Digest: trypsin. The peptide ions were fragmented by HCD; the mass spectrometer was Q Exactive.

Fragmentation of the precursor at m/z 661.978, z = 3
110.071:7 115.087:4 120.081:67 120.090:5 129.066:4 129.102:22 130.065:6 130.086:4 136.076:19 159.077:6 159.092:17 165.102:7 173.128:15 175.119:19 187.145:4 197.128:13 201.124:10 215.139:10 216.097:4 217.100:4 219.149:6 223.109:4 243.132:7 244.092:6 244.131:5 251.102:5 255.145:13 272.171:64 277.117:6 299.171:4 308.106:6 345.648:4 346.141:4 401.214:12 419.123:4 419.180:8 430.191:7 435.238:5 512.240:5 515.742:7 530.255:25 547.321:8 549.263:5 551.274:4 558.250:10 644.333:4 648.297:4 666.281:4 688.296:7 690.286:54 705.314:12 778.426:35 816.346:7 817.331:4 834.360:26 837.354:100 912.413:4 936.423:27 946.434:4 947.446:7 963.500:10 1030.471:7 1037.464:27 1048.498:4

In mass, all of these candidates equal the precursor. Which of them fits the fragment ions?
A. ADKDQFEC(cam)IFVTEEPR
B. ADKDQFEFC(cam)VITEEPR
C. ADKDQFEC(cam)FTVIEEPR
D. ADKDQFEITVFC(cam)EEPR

D; ADKDQFEITVFC(cam)EEPR.

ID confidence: 99%
Interpreted peaks: 120.081 = imm F; 159.077 = a2; 173.128 = internal TV-CO; 175.119 = y1; 187.145 = internal IT-CO; 197.128 = internal IT-H2O; 201.124 = internal TV; 215.139 = internal IT; 216.097 = internal DQ-CO; 243.132 = internal EI; 244.092 = internal DQ; 244.131 = internal DK; 255.145 = y2-NH3; 272.171 = y2; 277.117 = internal FE; 308.106 = internal FC(cam); 345.648 = y5++; 401.214 = y3; 419.123 = internal C(cam)EE; 419.180 = y6++; 430.191 = b4; 512.240 = y4-H2O; 515.742 = b9-H2O++; 530.255 = y4; 558.250 = b5; 688.296 = b6-NH3; 690.286 = y5; 705.314 = b6; 816.346 = b7-H2O; 817.331 = b7-NH3; 834.360 = b7; 837.354 = y6; 936.423 = y7; 947.446 = b8; 1030.471 = b9-H2O; 1037.464 = y8; 1048.498 = b9